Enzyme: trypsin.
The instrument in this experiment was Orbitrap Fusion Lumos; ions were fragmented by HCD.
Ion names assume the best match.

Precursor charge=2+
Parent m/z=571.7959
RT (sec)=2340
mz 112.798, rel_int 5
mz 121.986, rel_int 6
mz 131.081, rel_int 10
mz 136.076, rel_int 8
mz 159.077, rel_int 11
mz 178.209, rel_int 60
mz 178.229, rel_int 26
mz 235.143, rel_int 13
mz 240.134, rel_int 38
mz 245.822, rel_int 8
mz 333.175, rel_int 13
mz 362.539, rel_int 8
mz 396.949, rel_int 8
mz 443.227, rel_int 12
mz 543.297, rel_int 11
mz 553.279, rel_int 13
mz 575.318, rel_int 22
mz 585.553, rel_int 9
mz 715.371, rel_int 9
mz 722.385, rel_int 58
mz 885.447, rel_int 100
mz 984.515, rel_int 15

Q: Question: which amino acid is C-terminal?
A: That is lysine (K).

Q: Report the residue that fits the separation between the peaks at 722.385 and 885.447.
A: Gap: 163.062 | Match: tyrosine (Y) | Residue mass: 163.063

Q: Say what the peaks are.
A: y3 333.175; y4 575.318; y5 722.385; y6 885.447; y6++ 443.227; y7 984.515; b2 159.077; b3-H2O 240.134; a2 131.081; int. YFK(+114.04) 553.279; imm(Y) 136.076

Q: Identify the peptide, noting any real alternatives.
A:
  GTVYFK(+114.04)EGK [0.95]

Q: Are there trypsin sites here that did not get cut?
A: No missed cleavages.

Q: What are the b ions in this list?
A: b2.